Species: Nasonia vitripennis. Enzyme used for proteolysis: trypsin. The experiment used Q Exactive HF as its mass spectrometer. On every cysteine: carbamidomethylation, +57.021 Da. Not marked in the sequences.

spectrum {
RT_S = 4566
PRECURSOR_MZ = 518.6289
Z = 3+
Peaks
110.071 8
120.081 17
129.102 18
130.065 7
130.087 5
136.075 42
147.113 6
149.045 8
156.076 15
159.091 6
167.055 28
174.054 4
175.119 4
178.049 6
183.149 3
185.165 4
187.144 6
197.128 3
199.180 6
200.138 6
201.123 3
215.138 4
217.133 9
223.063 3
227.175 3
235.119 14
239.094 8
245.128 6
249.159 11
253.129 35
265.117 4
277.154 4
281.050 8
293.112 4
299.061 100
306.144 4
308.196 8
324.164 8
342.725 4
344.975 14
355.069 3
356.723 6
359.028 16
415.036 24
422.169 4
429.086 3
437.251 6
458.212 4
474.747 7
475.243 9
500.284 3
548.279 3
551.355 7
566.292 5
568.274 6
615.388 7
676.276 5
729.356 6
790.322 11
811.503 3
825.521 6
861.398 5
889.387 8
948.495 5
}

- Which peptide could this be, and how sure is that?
  YIKLPPLYEIAPH (prob. 0.99)

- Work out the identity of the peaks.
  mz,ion
156.076,y1 +H
253.129,y2 +P
324.164,y3 +A
437.251,y4 +I
566.292,y5 +E
729.356,y6 +Y
277.154,b2 +YI
615.388,b5 +KLP
308.196,b5^2+
356.723,b6^2+ +P
825.521,b7 +L
235.119,y2-H2O
548.279,y5-H2O
249.159,a2
110.071,imm(H)
136.075,imm(Y)

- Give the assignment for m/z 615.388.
  That's b5 at m/z 615.388, in other words the first 5 residues (YIKLP), charge 1+.